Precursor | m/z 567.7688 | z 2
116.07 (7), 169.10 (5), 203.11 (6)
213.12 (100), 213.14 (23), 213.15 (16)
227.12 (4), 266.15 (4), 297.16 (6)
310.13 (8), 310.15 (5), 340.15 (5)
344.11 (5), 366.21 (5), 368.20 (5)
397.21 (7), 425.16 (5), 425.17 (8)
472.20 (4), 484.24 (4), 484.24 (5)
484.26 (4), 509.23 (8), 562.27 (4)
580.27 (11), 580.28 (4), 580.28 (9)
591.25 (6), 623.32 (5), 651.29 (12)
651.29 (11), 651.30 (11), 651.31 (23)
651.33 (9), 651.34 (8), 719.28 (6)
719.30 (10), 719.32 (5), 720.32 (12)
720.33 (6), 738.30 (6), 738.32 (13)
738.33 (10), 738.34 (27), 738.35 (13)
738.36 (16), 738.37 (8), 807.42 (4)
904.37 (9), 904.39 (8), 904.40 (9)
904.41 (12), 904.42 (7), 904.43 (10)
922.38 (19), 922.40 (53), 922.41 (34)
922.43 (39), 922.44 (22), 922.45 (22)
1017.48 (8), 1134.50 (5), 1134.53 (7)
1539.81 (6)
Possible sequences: {"DPPAGAAASPSPP": "confident"}
Cleavages seen: 8 of 12
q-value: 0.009
Species: Homo sapiens
Residues whose order the peaks leave open: D1-P2, A4-A6, P10-S11
Fragment ions:
y1: 116.07
y2: 213.12
int(PPA): 266.15
int(PAGA): 297.16
b3: 310.13
y4: 397.21
y5: 484.24
b6: 509.23
b7-H2O: 562.27
b7: 580.28
a8: 623.32
b8: 651.31
b9-H2O: 720.33
b9: 738.34
y10-H2O: 807.42
b11-H2O: 904.42
y11-H2O: 904.43
b11: 922.43
y11: 922.45

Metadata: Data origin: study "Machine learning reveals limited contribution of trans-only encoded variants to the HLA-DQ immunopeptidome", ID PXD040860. The sample material stems from Homo sapiens. Experimental condition: run type: fraction series; strain: IHW09090; material: HLA-homozygous B lymphoblastoid cells; medium: RPMI with 15% fetal bovine serum and sodium pyruvate; extract: HLA-DQ-bound peptides (SPVL3 antibody affinity eluate); fraction: RP-HPLC fraction 15. The peptides were not produced by a protease digestion step. What were the spectra measured on? TripleTOF 5600.